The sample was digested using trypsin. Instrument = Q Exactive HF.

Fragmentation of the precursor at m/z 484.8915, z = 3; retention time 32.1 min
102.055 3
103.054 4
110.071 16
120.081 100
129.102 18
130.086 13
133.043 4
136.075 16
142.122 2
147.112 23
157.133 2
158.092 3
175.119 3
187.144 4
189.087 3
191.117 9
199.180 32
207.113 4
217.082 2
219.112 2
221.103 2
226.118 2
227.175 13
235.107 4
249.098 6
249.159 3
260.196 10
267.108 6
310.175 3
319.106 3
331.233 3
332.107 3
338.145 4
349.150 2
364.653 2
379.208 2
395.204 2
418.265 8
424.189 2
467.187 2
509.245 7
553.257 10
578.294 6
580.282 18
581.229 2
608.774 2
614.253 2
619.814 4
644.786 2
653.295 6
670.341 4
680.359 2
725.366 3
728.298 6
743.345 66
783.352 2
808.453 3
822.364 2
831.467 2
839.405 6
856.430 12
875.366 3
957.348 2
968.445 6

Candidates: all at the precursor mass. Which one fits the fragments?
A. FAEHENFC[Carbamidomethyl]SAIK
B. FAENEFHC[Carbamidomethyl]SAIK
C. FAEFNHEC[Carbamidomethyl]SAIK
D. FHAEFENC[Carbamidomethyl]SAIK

A

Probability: 0.99
Fragment assignments: 102.055: imm. E, 110.071: imm. H, 120.081: imm. F, 129.102: y1-18, 130.086: y1-17, 133.043: imm. C(cam), 147.112: y1, 191.117: a2, 219.112: b2, 249.098: int. EH-18, 260.196: y2, 267.108: int. EH, 319.106: int. C[Carbamidomethyl]SA, 331.233: y3, 338.145: int. AEH, 364.653: b6^2+, 418.265: y4, 467.187: int. AEHE, 553.257: y9^2+, 578.294: y5, 608.774: y10-18^2+, 614.253: b5, 653.295: y11^2+, 725.366: y6, 728.298: b6, 839.405: y7, 875.366: b7, 968.445: y8
Probable co-eluting peptide: ILYANYGR, 2+, precursor 485.26. Ions: 175.119: y1, 227.175: b2, 395.204: y3, 509.245: y4, 580.282: y5, 743.345: y6, 856.430: y7